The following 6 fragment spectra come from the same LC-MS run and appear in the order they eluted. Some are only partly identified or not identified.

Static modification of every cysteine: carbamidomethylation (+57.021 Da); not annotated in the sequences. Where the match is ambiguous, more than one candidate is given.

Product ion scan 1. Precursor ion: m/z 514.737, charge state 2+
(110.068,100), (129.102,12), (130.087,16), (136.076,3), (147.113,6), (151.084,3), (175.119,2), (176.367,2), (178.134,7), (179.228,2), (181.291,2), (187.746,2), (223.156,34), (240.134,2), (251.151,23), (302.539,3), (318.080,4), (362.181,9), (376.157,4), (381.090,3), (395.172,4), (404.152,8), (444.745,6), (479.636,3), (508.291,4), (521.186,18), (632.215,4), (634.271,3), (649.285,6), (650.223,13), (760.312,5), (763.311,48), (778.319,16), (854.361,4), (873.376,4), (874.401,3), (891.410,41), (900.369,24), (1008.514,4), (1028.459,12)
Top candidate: HLEYTSEK + a sodium ion in place of a proton (+21.982 Da) (site open)
Match probability: 90%
Observed mass: 1027.459 Da
Explained peaks: 891.410 (y7), 223.156 (a2), 251.151 (b2), 130.087 (y1-NH3), 778.319 (y6), 129.102 (y1-H2O), 362.181 (b3-H2O), 649.285 (y5), 147.113 (y1), 760.312 (y6-H2O), 136.076 (Y immonium)

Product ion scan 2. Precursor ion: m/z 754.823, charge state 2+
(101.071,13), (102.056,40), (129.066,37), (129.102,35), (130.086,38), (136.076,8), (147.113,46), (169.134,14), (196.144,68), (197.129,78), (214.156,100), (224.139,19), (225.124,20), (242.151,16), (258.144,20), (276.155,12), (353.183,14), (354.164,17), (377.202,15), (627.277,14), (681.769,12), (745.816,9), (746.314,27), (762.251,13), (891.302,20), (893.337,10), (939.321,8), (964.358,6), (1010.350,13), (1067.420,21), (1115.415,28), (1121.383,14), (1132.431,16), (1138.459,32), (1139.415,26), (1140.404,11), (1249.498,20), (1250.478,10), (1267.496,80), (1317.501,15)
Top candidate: QIEASSSEYDTEK and a sodium ion in place of a proton (+21.982 Da), position not fixed by the fragments
Match probability: 90%
Observed mass: 1507.631 Da
Explained peaks: 214.156 (a2), 1267.496 (y11), 147.113 (y1), 102.056 (E immonium), 130.086 (y1-NH3), 129.102 (y1-H2O), 1138.459 (y10), 1115.415 (b10-NH3), 746.314 (p-NH3++), 1067.420 (y9), 225.124 (b2-NH3), 258.144 (y2-H2O), 1249.498 (y11-H2O), 224.139 (b2-H2O), 354.164 (b3-NH3), 1132.431 (b10), 242.151 (b2), 377.202 (y3), 353.183 (b3-H2O), 101.071 (a1), 276.155 (y2), 1250.478 (y11-NH3), 893.337 (y7), 745.816 (p-H2O++), 136.076 (Y immonium)

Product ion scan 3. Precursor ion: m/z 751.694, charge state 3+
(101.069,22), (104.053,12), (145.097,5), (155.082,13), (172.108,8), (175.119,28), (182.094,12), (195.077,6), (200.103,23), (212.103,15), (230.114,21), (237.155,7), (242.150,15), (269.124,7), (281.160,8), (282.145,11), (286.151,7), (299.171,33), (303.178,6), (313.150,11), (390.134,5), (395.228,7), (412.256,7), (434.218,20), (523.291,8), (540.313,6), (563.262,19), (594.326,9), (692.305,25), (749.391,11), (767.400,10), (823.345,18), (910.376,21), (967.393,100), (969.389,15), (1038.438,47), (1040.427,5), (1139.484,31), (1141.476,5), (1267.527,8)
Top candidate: QAVLQASSVTQTAGSMEQ[Deamidated]MQR via the M+1 peak
Match probability: 90%
Bonds covered: 14 of 20
Observed mass: 2252.060 Da (M+1 peak)
Explained peaks: 967.393 (y8), 1038.438 (y9), 299.171 (b3), 1139.484 (y10), 175.119 (y1), 692.305 (y5), 200.103 (b2), 101.069 (a1), 910.376 (y7), 230.114 (int(TQ)), 434.218 (y3), 563.262 (y4), 823.345 (y6), 212.103 (int(TQ-H2O)), 242.150 (int(LQ)), 182.094 (b2-H2O), 104.053 (M immonium), 282.145 (b3-NH3), 767.400 (b8-H2O), 594.326 (b6-NH3), 281.160 (b3-H2O), 172.108 (a2), 523.291 (b5-NH3), 395.228 (b4-NH3), 412.256 (b4), 286.151 (y2-NH3), 540.313 (b5), 303.178 (y2), 390.134 (int(MEQ[Deamidated]))

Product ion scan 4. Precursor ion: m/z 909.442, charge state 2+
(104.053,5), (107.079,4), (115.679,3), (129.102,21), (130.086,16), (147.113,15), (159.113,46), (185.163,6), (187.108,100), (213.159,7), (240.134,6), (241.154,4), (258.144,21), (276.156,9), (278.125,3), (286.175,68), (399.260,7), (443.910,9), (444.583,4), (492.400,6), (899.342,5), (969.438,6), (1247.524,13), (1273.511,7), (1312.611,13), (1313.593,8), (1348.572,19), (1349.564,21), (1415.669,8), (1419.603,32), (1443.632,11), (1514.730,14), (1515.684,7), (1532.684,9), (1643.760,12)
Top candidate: SVVIATGGFAGNSEMVEK, carrying a sodium ion in place of a proton (+21.982 Da) at an undetermined site
Match probability: 90%
Observed mass: 1816.869 Da
Explained peaks: 187.108 (b2), 286.175 (b3), 159.113 (a2), 1419.603 (y14), 129.102 (y1-H2O), 1349.564 (y13 isotope), 258.144 (y2-H2O), 1348.572 (y13), 130.086 (y1-NH3), 147.113 (y1), 1312.611 (b14), 1247.524 (y12), 1443.632 (b15), 1532.684 (y15), 276.156 (y2), 1515.684 (y15-NH3), 399.260 (b4), 213.159 (int(VI)), 185.163 (int(VI-CO)), 104.053 (M immonium)

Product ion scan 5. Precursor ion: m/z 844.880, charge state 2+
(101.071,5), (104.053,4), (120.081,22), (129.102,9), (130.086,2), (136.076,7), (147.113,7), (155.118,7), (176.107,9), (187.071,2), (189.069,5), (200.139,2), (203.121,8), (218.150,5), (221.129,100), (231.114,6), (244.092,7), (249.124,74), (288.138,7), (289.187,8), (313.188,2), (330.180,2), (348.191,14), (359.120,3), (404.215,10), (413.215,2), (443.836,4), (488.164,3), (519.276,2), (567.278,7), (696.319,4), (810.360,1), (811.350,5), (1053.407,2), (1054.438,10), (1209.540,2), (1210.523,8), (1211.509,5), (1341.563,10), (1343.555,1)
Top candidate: TFVMGVNEN[Deamidated]EYDAAK
Match probability: 70%
Not ruled out: TFVMGVN[Deamidated]ENEYDAAK (30%)
The peaks do not settle the modification site.
Observed mass: 1687.745 Da
Explained peaks (best match): 221.129 (a2), 249.124 (b2), 120.081 (F immonium), 348.191 (b3), 404.215 (y4), 1054.438 (y9), 1341.563 (y12), 129.102 (y1-H2O), 289.187 (y3), 1210.523 (y11), 136.076 (Y immonium), 147.113 (y1), 567.278 (y5), 288.138 (int(VMG)), 244.092 (int(NE)), 231.114 (b2-H2O), 218.150 (y2), 189.069 (int(MG)), 811.350 (y7), 696.319 (y6), 104.053 (M immonium), 359.120 (int(NEN[Deamidated])), 488.164 (int(NEN[Deamidated]E)), 130.086 (y1-NH3), 330.180 (b3-H2O), 187.071 (int(DA)), 200.139 (y2-H2O)

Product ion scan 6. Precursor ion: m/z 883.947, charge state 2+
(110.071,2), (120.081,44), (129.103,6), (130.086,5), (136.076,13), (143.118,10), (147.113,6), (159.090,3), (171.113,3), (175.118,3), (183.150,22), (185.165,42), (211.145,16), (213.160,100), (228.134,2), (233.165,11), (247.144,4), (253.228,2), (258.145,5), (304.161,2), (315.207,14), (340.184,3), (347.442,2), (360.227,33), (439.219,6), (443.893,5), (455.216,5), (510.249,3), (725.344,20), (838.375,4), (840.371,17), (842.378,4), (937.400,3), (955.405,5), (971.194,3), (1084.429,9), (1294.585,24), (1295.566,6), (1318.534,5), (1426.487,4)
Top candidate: IVFLPIEDN[Deamidated]NTAYEK
Match probability: 95%
Bonds covered: 10 of 14
Observed mass: 1765.879 Da
Explained peaks: 213.160 (b2), 120.081 (F immonium), 185.165 (a2), 360.227 (b3), 1294.585 (y11), 183.150 (int(LP-CO)), 725.344 (y6), 840.371 (y7), 211.145 (int(LP)), 136.076 (Y immonium), 1084.429 (y9), 439.219 (y3), 129.103 (y1-H2O), 147.113 (y1), 455.216 (int(PIED)), 955.405 (y8), 258.145 (y2-H2O), 130.086 (y1-NH3), 247.144 (int(VF)), 510.249 (y4), 340.184 (int(PIE)), 937.400 (y8-H2O)

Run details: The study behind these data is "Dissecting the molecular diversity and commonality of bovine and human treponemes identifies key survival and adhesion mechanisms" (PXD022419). The sample: material: cell pellet. Enzyme used for proteolysis: trypsin. The measurements were made on Q Exactive.